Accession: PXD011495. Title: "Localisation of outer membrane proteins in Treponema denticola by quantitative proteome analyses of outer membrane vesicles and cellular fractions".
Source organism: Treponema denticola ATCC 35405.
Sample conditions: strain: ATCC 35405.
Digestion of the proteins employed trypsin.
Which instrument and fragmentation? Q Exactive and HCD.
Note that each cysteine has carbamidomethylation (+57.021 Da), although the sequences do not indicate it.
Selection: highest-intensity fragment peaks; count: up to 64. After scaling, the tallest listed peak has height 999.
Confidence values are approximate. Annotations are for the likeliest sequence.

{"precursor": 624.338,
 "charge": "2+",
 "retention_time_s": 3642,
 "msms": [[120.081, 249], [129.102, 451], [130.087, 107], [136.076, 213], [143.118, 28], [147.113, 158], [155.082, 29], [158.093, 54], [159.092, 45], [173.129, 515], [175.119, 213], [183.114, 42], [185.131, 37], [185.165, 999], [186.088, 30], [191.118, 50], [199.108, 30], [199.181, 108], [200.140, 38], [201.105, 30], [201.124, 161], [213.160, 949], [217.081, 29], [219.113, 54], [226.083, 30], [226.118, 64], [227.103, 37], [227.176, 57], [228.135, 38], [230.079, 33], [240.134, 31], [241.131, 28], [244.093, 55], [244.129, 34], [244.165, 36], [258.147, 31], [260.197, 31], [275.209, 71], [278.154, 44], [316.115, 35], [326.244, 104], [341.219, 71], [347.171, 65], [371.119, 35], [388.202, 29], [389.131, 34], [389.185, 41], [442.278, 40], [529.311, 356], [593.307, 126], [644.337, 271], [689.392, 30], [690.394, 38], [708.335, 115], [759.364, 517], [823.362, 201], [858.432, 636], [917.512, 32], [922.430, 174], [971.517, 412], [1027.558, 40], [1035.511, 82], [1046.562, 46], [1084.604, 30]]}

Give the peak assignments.
175.119 -> y1; 593.307 -> y5; 708.335 -> y6; 823.362 -> y7; 922.430 -> y8; 1035.511 -> y9; 213.160 -> b2; 326.244 -> b3; 158.093 -> y1-17; 442.278 -> y4-64; 529.311 -> y5-64; 644.337 -> y6-64; 759.364 -> y7-64; 858.432 -> y8-64; 971.517 -> y9-64; 1084.604 -> y10-64; 185.165 -> a2; 389.131 -> int. DDSA

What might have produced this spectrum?
VLIVDDSALM[+15.9949]R - high

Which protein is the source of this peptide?
Protein-glutamate methylesterase/protein-glutamine glutaminase (cheB, P62646), residues 6 to 16.

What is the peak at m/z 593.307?
Peak m/z 593.307 -> y5: the last 5 residues (SALMR), charge 1+.